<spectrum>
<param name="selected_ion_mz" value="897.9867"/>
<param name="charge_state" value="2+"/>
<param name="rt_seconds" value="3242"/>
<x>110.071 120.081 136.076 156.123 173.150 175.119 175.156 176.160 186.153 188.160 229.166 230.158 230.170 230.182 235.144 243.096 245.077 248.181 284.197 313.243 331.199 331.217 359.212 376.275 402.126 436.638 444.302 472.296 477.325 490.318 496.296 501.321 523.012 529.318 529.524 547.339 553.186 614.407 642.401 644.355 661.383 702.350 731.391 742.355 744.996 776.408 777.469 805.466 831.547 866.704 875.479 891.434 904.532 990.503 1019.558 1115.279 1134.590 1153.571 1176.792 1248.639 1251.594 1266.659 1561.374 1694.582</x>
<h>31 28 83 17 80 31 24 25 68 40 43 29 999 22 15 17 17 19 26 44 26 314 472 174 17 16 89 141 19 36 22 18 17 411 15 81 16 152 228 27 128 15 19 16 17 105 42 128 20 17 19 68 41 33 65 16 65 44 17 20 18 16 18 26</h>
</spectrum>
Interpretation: (tmt)-ELGLYVDDNGNK(tmt), probability 99%
PTMs: a TMT 6/10/11-plex tag on the N-terminus and a TMT 6/10/11-plex tag on K12 | Chemical formula: C73[13C]8H129N17[15N]2O26 | Theoretical neutral mass: 1793.9565 Da | Matched intensity: 82% | Protein match: Uncharacterized protein (KIW84_013360, A0A9D5BK51) | Residues: 176-187 | Organism: Pisum sativum | Measured neutral mass: 1793.959 Da | Order taken from the database: none
Matched peaks:
immonium Y	136.08
cleaved tag	230.17
int. LGL	284.20
a(1)	331.22
b(1)	359.21
y(1)	376.28
int. DDNG	402.13
a(2)	444.30
b(2)	472.30
y(2)	490.32
a(3)	501.32
b(3)	529.32
y(3)	547.34
a(4)	614.41
b(4)	642.40
y(4)-NH3	644.36
y(4)	661.38
y(5)	776.41
a(5)	777.47
b(5)	805.47
y(6)	891.43
b(6)	904.53
y(7)	990.50
b(7)	1019.56
b(8)	1134.59
y(8)	1153.57
b(9)	1248.64
y(9)	1266.66

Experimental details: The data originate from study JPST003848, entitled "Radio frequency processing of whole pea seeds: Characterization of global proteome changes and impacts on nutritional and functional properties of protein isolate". The sample is from Lathyrus oleraceus subsp. oleraceus. Conditions of this sample: material: seed protein isolate. Proteins were proteolysed with trypsin. These are HCD spectra acquired on Q Exactive.